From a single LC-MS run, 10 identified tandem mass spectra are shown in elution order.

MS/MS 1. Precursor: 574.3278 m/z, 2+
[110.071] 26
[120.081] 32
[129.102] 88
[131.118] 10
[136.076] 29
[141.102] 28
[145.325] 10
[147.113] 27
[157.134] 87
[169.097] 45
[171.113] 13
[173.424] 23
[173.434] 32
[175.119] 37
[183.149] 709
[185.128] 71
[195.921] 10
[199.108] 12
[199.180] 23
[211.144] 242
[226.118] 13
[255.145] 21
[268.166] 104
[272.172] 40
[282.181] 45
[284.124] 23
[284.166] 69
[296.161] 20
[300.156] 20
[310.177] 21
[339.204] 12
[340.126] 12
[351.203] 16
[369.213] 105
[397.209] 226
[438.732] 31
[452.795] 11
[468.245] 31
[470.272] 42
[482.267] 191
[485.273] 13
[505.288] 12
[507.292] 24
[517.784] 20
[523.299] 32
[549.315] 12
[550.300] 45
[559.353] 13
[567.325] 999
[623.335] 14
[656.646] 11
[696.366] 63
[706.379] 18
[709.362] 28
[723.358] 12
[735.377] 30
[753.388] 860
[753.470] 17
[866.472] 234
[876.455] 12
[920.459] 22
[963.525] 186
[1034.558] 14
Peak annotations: {"y5": 567.33, "y7": 753.39, "int. PI-CO": 183.15, "int. PI": 211.14, "y8": 866.47, "int. PIGE": 397.21, "y9²⁺": 482.27, "y9": 963.53, "int. PIG": 268.17, "a2": 157.13, "b2": 185.13, "y5²⁺": 284.17, "y6": 696.37, "b3": 282.18, "y5-NH3": 550.30, "int. AP": 169.10, "y4": 470.27, "y2": 272.17, "y1": 175.12, "y7-H2O": 735.38, "int. AP-CO": 141.10, "int. GEP": 284.12, "y2-NH3": 255.15, "y10²⁺": 517.78, "int. IGE": 300.16, "int. PPT": 296.16, "y10": 1034.56, "int. IG": 171.11, "int. APIG": 339.20, "int. PT": 199.11, "y5-H2O": 549.32}
Proposed peptides:
  IAPIGEPPTPR (99%)
Theoretical neutral mass: 1146.6397 Da | Cleavages seen: 9 of 10

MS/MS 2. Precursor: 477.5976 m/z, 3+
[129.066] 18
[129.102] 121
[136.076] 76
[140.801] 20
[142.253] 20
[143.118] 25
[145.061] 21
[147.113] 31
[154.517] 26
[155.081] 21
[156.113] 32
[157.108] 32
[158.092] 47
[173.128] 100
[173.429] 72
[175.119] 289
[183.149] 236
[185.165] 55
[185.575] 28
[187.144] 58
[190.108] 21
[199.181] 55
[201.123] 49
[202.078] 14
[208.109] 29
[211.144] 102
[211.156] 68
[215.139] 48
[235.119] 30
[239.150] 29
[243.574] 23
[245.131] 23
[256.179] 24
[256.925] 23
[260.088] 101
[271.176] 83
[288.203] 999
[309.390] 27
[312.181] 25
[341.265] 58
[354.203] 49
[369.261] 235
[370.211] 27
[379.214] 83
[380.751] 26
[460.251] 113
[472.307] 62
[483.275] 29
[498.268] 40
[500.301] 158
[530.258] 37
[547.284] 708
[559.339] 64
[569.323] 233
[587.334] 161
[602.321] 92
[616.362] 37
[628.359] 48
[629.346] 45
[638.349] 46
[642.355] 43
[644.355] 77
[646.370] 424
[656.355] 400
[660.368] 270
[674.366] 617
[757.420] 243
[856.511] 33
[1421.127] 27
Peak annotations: {"y2": 288.20, "y5": 547.28, "b6": 674.37, "a6": 646.37, "b6-H2O": 656.36, "y1": 175.12, "y6": 660.37, "y7": 757.42, "int. PL-CO": 183.15, "b3": 369.26, "y4": 460.25, "int. PL": 211.14, "int. SGD": 260.09, "int. LS-CO": 173.13, "y7²⁺": 379.21, "y2-NH3": 271.18, "a3": 341.27, "int. LS": 201.12, "y1-NH3": 158.09, "y6-H2O": 642.36, "y5-NH3": 530.26, "y1-H2O": 157.11, "b2-NH3": 239.15, "y7-H2O²⁺": 370.21, "b2": 256.18, "int. SG": 145.06}
Proposed peptides:
  RVIM[+15.9949]SAPLSGDLR (90%)
  RVIM[+15.9949]ASPLSGDLR (10%)
Theoretical neutral mass: 1429.7711 Da | Cleavages seen: 8 of 12

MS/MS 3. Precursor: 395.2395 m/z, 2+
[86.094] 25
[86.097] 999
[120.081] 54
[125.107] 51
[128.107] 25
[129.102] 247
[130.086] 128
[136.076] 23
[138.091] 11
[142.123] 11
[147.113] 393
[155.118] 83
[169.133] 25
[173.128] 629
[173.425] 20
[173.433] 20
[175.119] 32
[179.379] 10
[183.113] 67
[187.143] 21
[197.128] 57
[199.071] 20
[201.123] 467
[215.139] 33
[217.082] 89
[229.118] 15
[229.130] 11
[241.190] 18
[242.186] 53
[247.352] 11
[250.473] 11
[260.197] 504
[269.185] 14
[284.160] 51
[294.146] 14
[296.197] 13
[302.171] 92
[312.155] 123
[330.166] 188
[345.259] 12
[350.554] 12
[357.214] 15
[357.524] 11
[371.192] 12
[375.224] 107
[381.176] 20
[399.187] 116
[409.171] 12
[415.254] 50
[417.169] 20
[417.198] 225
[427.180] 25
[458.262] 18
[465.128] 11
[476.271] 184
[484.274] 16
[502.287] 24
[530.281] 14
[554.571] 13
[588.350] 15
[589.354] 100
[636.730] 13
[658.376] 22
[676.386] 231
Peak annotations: {"L/I immonium": 86.10, "a2": 173.13, "y2": 260.20, "b2": 201.12, "y1": 147.11, "y1-H2O": 129.10, "y6": 676.39, "int. SLTD": 417.20, "int. LTD": 330.17, "y4": 476.27, "y1-NH3": 130.09, "int. LTD-H2O": 312.16, "y3": 375.22, "y5": 589.35, "int. SLT": 302.17, "int. TD": 217.08, "b2-H2O": 183.11, "int. LT-H2O": 197.13, "y2-H2O": 242.19, "int. SLT-H2O": 284.16, "b4": 415.25, "int. LT": 215.14, "a5": 502.29, "y6-H2O": 658.38, "int. LT-CO": 187.14, "int. TD-H2O": 199.07, "y4-H2O": 458.26, "int. DI": 229.12, "y3-H2O": 357.21, "b5": 530.28, "b3-H2O": 296.20}
Proposed peptides:
  LSLTDIK (95%)
Theoretical neutral mass: 788.4644 Da | Cleavages seen: 6 of 6

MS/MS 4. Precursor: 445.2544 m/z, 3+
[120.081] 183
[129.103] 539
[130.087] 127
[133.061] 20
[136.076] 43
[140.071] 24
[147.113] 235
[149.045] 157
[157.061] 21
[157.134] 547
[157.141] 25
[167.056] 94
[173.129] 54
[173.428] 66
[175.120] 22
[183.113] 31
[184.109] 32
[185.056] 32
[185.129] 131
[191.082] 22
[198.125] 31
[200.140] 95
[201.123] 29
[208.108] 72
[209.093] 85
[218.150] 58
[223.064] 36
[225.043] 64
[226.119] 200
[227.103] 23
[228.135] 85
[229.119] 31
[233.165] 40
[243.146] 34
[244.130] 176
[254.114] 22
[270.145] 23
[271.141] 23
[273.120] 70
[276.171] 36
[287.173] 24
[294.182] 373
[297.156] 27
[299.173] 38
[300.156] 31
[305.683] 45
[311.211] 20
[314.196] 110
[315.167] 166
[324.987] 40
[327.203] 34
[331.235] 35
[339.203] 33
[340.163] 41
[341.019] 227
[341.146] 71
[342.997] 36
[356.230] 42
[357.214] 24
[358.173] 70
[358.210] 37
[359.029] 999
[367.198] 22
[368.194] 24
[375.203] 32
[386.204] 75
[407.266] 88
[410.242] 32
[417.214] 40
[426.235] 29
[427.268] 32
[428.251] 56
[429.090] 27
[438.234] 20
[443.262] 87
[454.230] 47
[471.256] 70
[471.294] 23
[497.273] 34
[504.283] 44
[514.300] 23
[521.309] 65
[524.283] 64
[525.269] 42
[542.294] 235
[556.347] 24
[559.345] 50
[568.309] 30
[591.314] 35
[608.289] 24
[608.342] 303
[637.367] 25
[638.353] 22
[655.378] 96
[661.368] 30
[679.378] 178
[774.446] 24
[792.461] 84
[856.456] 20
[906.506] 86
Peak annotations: {"a2": 157.13, "y1-H2O": 129.10, "y2": 294.18, "y5": 608.34, "b5": 542.29, "y1": 147.11, "F immonium": 120.08, "y6": 679.38, "int. SNL": 315.17, "b2": 185.13, "y1-NH3": 130.09, "b6": 655.38, "y3": 407.27, "y8": 906.51, "y7": 792.46, "int. NLAS": 386.20, "int. LDKN": 471.26, "int. ASN": 273.12, "int. DKN": 358.17, "y4": 521.31, "b5-H2O": 524.28, "b4": 428.25, "y4-NH3": 504.28, "int. KNL": 356.23, "b5-NH3": 525.27, "int. NLA": 299.17, "y2-H2O": 276.17, "y5-NH3": 591.31, "b4-H2O": 410.24, "int. KNLA": 427.27, "int. NLF": 375.20, "b3": 300.16, "y6-H2O": 661.37, "int. SNL-H2O": 297.16, "b6-H2O": 637.37, "y7-H2O": 774.45, "int. LDK": 357.21, "a5": 514.30, "b6-NH3": 638.35}
Proposed peptides:
  ALDKNLASNLFK (99%)
Theoretical neutral mass: 1332.7402 Da | Cleavages seen: 10 of 11

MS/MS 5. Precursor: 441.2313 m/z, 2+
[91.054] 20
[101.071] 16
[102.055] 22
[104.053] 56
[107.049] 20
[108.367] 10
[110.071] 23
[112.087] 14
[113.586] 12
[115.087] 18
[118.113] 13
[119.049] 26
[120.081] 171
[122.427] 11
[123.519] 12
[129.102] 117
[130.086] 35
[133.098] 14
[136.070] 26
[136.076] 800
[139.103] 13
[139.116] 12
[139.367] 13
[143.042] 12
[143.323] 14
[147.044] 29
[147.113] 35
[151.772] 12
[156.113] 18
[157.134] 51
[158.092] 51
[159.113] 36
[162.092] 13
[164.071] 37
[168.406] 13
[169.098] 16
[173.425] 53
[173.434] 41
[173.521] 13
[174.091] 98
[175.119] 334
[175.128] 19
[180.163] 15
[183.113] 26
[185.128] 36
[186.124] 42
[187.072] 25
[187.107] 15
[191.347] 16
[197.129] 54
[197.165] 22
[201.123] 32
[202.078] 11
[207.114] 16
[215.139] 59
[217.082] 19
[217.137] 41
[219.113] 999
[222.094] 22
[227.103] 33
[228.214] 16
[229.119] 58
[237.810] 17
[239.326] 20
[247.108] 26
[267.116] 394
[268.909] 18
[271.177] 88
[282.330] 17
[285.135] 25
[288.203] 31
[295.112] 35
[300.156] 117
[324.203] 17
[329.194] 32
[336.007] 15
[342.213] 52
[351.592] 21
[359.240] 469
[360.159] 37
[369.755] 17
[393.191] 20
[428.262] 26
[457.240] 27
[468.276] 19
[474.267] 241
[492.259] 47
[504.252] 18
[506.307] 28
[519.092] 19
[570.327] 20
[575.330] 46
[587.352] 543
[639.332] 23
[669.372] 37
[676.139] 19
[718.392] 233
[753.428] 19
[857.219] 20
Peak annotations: {"Y immonium": 136.08, "y5": 587.35, "y3": 359.24, "a2": 267.12, "y1": 175.12, "y4": 474.27, "y6": 718.39, "int. LDA": 300.16, "y2-NH3": 271.18, "int. LD": 229.12, "M immonium": 104.05, "y3-NH3": 342.21, "int. AL-CO": 157.13, "y1-NH3": 158.09, "int. MLD": 360.16, "int. AL": 185.13, "b2": 295.11, "int. LD-CO": 201.12, "y2": 288.20, "y4-NH3": 457.24, "int. DA": 187.07, "y5-NH3": 570.33, "R-NH3 immonium": 112.09}
Proposed peptides:
  YMLDALR (99%)
Theoretical neutral mass: 880.4477 Da | Cleavages seen: 6 of 6

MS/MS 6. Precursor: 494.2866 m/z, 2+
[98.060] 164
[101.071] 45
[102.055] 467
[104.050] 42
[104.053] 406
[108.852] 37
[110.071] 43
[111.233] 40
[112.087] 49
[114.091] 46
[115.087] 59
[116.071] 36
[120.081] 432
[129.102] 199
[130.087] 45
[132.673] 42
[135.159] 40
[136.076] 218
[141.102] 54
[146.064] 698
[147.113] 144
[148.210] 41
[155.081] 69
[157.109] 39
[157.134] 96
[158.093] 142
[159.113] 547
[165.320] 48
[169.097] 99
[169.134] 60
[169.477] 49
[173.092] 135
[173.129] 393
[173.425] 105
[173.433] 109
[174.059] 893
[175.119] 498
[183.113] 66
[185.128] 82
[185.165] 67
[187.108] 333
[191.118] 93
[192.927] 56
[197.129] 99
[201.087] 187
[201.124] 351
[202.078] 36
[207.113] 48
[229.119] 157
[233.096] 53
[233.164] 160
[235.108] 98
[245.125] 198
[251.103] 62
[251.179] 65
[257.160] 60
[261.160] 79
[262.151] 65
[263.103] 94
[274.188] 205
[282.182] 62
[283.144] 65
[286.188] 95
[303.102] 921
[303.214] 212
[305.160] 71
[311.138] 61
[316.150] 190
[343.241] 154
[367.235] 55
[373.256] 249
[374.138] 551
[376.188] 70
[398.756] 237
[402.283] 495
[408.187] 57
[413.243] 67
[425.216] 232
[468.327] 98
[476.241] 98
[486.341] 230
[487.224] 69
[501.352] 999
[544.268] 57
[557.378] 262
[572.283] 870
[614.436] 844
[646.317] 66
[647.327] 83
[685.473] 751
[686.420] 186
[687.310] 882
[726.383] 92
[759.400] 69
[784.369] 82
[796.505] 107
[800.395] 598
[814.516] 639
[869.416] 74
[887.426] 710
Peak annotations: {"y4": 501.35, "b2": 303.10, "b1": 174.06, "y5": 614.44, "y6": 685.47, "a1": 146.06, "y7": 814.52, "b3": 374.14, "y3": 402.28, "E immonium": 102.06, "M immonium": 104.05, "y7-H2O²⁺": 398.76, "y2": 303.21, "y1-H2O": 129.10, "y6²⁺": 343.24, "y1": 147.11, "y7-H2O": 796.51, "int. LVVR": 468.33, "y2-NH3": 286.19, "b4": 487.22, "int. EALV": 413.24, "y4²⁺": 251.18, "R-NH3 immonium": 112.09, "y1-NH3": 130.09}
Proposed peptides:
  [+42.0106]-MEALVVRK (99%)
Theoretical neutral mass: 986.5583 Da | Cleavages seen: 7 of 7

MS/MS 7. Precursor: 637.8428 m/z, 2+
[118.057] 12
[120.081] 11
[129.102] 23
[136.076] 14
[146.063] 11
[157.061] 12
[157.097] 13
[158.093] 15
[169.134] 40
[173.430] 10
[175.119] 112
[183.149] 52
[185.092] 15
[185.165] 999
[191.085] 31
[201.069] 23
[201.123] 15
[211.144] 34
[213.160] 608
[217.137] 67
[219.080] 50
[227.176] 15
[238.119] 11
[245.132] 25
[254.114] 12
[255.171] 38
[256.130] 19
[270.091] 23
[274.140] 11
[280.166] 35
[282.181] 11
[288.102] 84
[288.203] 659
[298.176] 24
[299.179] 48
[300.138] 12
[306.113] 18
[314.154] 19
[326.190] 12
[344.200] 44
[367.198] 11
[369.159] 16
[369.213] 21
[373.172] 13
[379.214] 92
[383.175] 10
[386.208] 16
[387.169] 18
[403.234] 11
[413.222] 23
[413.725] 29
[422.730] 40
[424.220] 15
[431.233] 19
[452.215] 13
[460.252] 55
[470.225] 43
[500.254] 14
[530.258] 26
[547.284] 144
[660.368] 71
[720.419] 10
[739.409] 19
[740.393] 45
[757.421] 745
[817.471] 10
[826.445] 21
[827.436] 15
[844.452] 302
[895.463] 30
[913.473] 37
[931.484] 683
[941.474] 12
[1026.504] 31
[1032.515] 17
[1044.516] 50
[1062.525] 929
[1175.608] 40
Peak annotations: {"a2": 185.17, "y10": 1062.53, "y9": 931.48, "y2": 288.20, "b2": 213.16, "y8": 844.45, "y5": 547.28, "y1": 175.12, "y6": 660.37, "int. IM-CO": 217.14, "y4": 460.25, "y10-H2O": 1044.52, "int. MS": 219.08, "b3": 344.20, "y11": 1175.61, "y8²⁺": 422.73, "y9-H2O": 913.47, "int. MS-CO": 191.09, "y8-H2O²⁺": 413.73, "y5-NH3": 530.26, "int. IM": 245.13, "int. AP[+15.9949]L": 298.18, "int. MS-H2O": 201.07, "b4-H2O": 413.22, "y8-H2O": 826.45, "b4": 431.23, "y1-NH3": 158.09, "int. AP[+15.9949]": 185.09, "int. LS": 201.12, "int. AP[+15.9949]-CO": 157.10, "int. LSGD": 373.17, "b3-H2O": 326.19, "y3": 403.23}
Proposed peptides:
  VIMSAP[+15.9949]LSGDLR (85%)
  VIM[+15.9949]ASPLSGDLR (15%)
Theoretical neutral mass: 1273.6700 Da | Cleavages seen: 10 of 11

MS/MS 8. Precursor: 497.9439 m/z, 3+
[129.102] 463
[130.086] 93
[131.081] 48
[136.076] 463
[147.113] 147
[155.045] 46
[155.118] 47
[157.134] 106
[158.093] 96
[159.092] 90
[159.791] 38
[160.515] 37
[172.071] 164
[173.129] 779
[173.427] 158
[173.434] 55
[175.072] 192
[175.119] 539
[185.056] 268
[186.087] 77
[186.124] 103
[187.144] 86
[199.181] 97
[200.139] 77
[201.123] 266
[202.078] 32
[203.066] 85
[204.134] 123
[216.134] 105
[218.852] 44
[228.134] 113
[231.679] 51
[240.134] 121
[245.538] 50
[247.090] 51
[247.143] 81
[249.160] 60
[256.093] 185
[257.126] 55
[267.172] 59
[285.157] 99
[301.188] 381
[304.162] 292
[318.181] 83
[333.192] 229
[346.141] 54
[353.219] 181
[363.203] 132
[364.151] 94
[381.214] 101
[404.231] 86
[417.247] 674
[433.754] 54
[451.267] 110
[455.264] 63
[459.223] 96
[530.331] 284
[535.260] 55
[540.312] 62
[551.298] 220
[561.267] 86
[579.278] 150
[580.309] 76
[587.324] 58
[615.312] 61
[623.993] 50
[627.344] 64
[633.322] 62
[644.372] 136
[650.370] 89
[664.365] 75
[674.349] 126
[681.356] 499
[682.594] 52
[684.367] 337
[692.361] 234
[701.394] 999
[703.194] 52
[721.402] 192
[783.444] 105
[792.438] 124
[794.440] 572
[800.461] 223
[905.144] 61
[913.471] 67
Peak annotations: {"y6": 701.39, "y3": 417.25, "y1": 175.12, "y6-NH3": 684.37, "y2": 304.16, "y4": 530.33, "b6": 692.36, "y7": 800.46, "b5": 579.28, "y5": 644.37, "b3": 363.20, "b6-H2O": 674.35, "y7-NH3": 783.44, "b2": 216.13, "int. GNL": 285.16, "y1-NH3": 158.09, "int. FES": 364.15, "b5-H2O": 561.27, "a6": 664.37, "y5-NH3": 627.34, "int. FES-H2O": 346.14}
Proposed peptides:
  SKFESLVGNLIER (99%)
Theoretical neutral mass: 1490.8093 Da | Cleavages seen: 10 of 12
Likely co-fragmented peptide: DSAAVFAWK, charge 2, m/z 497.75; its peaks: y1 147.11, b2 203.07, y2 333.19, y3 404.23, y4 551.30, y5 650.37, y6 721.40, y7 792.44

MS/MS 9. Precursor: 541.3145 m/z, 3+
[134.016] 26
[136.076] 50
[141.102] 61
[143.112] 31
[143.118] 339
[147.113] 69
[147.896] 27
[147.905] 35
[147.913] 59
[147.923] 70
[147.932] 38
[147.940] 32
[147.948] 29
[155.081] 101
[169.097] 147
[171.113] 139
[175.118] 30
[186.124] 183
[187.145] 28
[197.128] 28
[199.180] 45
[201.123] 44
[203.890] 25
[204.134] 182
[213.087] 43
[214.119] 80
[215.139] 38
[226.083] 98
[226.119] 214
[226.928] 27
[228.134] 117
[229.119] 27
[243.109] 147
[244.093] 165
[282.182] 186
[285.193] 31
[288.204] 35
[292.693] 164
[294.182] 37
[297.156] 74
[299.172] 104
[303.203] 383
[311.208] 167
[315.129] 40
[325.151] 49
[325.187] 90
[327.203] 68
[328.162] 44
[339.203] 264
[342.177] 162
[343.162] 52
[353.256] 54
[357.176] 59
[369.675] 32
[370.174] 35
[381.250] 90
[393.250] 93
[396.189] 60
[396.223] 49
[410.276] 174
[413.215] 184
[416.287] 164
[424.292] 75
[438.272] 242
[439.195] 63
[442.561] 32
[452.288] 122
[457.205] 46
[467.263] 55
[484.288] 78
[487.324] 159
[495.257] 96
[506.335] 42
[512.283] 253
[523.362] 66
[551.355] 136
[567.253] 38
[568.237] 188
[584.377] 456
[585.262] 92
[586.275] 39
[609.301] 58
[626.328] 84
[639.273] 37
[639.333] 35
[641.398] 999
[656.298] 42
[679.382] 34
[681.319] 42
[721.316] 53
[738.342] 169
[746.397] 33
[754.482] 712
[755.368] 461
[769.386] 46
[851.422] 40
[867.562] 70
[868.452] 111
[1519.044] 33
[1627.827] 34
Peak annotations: {"y7": 641.40, "y8": 754.48, "b7": 755.37, "y6": 584.38, "y3": 303.20, "a2": 143.12, "int. IGPA": 339.20, "b5": 512.28, "int. PALVG": 438.27, "int. GPA": 226.12, "int. PAL": 282.18, "b4": 413.22, "y2-H2O": 186.12, "y2": 204.13, "b7-NH3": 738.34, "int. NE": 244.09, "y6²⁺": 292.69, "y4": 416.29, "int. VQN": 342.18, "y5": 487.32, "int. QN": 243.11, "int. PA": 169.10, "b2": 171.11, "int. VQ": 228.13, "b8": 868.45, "b3": 299.17, "int. GP": 155.08, "int. NE-H2O": 226.08, "b5-NH3": 495.26, "int. IIGP": 381.25, "b6": 626.33, "int. NV": 214.12, "a5": 484.29, "y9": 867.56, "y1": 147.11, "int. PA-CO": 141.10, "b4-NH3": 396.19, "int. NEI": 357.18, "b6-NH3": 609.30, "int. VNE": 343.16, "int. VNE-H2O": 325.15, "int. NVNE": 457.21, "int. NVN": 328.16, "b8-NH3": 851.42, "y3-H2O": 285.19}
Proposed peptides:
  AVQNVNEIIGPALVGK (99%)
Theoretical neutral mass: 1620.9199 Da | Cleavages seen: 14 of 15

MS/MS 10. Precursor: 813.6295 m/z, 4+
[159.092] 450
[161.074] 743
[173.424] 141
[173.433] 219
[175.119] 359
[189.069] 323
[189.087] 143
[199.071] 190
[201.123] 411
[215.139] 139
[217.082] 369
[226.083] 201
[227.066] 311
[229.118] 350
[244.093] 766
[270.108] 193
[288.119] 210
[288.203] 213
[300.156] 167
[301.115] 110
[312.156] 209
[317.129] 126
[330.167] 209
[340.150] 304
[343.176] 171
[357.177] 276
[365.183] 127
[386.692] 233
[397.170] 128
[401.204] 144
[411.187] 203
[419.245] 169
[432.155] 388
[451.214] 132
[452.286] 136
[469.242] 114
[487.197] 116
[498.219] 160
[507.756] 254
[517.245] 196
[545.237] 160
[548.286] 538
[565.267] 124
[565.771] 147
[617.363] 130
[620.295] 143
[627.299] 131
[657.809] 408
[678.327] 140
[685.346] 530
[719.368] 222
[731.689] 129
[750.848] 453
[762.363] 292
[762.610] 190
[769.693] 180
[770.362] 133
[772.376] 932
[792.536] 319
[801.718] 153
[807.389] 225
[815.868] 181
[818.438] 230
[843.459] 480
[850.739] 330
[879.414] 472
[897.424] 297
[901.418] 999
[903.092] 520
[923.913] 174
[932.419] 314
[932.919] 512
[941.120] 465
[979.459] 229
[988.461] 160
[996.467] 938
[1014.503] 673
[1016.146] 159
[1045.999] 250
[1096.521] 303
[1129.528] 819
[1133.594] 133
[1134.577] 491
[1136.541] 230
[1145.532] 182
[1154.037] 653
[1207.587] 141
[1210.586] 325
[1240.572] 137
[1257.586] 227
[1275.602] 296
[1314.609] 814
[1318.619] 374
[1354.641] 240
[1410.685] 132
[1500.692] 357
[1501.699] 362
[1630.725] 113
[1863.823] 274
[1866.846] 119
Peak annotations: {"y7": 901.42, "y16²⁺": 996.47, "y6": 772.38, "y9": 1129.53, "y11": 1314.61, "y8": 1014.50, "y4": 548.29, "y5": 685.35, "y15²⁺ 13C": 932.92, "y12²⁺": 750.85, "W immonium": 159.09, "y11²⁺": 657.81, "y12 13C": 1501.70, "y1": 175.12, "y12": 1500.69, "y5³⁺": 229.12, "y15²⁺": 932.42, "int. QDL": 357.18, "y15": 1863.82, "y8²⁺": 507.76, "y17²⁺": 1046.00, "y6²⁺": 386.69, "y10": 1257.59, "y2": 288.20, "int. LES": 330.17, "int. LES-H2O": 312.16, "y26⁴⁺": 762.61, "y15-NH3²⁺": 923.91, "y5²⁺": 343.18, "y3": 419.25, "int. IDA": 300.16, "y9²⁺ 13C": 565.77, "y10-H2O²⁺": 620.30, "b22²⁺": 1240.57, "y7²⁺": 451.21, "y9²⁺": 565.27, "int. WGQD": 487.20, "int. GQD": 301.12}
Proposed peptides:
  GM[+15.9949]QDLVSDIDAVKSFEWGQDLESHEMLR (98%)
Theoretical neutral mass: 3250.4911 Da | Cleavages seen: 16 of 27

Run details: Protease for the digest: trypsin. Instrument: Orbitrap Fusion; fragmentation: HCD.